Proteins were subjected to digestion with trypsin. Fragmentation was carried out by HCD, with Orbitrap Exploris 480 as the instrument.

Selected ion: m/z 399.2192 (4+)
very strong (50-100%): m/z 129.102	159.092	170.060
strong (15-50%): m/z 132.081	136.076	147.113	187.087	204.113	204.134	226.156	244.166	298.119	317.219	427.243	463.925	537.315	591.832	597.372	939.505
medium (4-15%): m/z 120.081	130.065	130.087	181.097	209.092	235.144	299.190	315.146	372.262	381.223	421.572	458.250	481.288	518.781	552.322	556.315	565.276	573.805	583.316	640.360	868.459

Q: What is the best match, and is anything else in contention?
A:
- WQPAERQTPQKPK (confidence 99%)

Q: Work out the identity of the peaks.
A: 129.102: y1-H2O, 130.087: y1-NH3, 147.113: y1, 159.092: imm W, 226.156: y2-H2O, 244.166: y2, 298.119: b2-NH3, 299.190: y5++, 315.146: b2, 372.262: y3, 427.243: y11+++, 556.315: y9++, 583.316: y10-NH3++, 591.832: y10++, 597.372: y5, 640.360: y11++

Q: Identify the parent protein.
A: Titin isoform X1 (LOC113495447, A0A7E5VNR1), residues 2934 to 2946.